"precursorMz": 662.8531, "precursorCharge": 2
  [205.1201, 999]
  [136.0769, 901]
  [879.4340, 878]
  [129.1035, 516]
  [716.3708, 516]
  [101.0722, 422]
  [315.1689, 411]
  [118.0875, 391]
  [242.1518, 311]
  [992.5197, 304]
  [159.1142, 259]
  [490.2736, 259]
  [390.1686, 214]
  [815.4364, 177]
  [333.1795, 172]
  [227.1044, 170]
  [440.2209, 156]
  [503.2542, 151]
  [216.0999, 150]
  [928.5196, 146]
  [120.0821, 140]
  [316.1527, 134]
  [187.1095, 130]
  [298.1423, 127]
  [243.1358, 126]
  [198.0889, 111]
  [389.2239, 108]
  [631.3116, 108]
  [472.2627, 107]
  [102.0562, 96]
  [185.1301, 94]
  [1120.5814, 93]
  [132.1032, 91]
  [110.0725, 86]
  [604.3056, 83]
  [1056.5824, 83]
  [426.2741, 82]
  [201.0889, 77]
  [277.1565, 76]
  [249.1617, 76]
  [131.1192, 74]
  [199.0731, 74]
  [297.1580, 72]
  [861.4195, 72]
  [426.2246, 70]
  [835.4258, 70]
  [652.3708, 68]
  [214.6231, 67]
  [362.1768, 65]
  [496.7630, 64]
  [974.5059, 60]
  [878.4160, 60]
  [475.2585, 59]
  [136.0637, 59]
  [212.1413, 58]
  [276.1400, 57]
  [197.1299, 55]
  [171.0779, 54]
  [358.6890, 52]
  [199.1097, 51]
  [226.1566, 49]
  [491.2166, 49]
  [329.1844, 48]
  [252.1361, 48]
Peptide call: KM[+15.9949]ITPEYLQSV
Conf.: 99%
Modifications: oxidation on M2
Error: +13.0 ppm
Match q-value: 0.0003
Source protein: LisH domain-containing protein ARMC9 (ARMC9, Q7Z3E5)
Location: 259-269
Organism: Homo sapiens
Observed mass: 1323.692 Da
Fragment matches: 118.0875 (y(1)), 205.1201 (y(2)), 333.1795 (y(3)), 835.4258 (y(7)), 276.1400 (b(2)), 389.2239 (b(3)), 490.2736 (b(4)), 716.3708 (b(6)), 358.6890 (b(6)^2), 879.4340 (b(7)), 440.2209 (b(7)^2), 992.5197 (b(8)), 496.7630 (b(8)^2), 1120.5814 (b(9)), 604.3056 (b(10)^2), 187.1095 (y(2)-18), 315.1689 (y(3)-18), 316.1527 (y(3)-17), 212.1413 (b(2)-64), 426.2741 (b(4)-64), 472.2627 (b(4)-18), 652.3708 (b(6)-64), 815.4364 (b(7)-64), 861.4195 (b(7)-18), 928.5196 (b(8)-64), 974.5059 (b(8)-18), 1056.5824 (b(9)-64), 198.0889 (internal QS-18), 199.1097 (internal TP), 216.0999 (internal QS), 227.1044 (internal PE), 242.1518 (internal LQ), 249.1617 (internal YL-28), 277.1565 (internal YL), 329.1844 (internal LQS), 362.1768 (internal M[+15.9949]IT), 390.1686 (internal PEY), 491.2166 (internal TPEY), 503.2542 (internal PEYL), 631.3116 (internal PEYLQ), 101.0722 (immonium Q), 102.0562 (immonium E), 136.0769 (immonium Y)

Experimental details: Biological source: Homo sapiens. The study examines how knocking out single genes of the HLA class I antigen processing and presentation machinery (B2M, TAP1, TAP2, TAPBP, IRF2, PDIA3, ERAP1, GANAB, SPPL3, CANX, CALR) in isogenic HAP1 cells changes the presented immunopeptidome compared with wild type cells. Three biological replicates per clone were immunoprecipitated for HLA-I peptides and measured by DDA and DIA, alongside shotgun proteomics. Recorded for this sample: strain: HAP1; material: cultured cells; extract: HLA class I immunopeptides (W6/32 immunoprecipitation). Note that the peptides were measured with no protease digestion. Acquisition details: instrument Q Exactive HF, fragmentation HCD.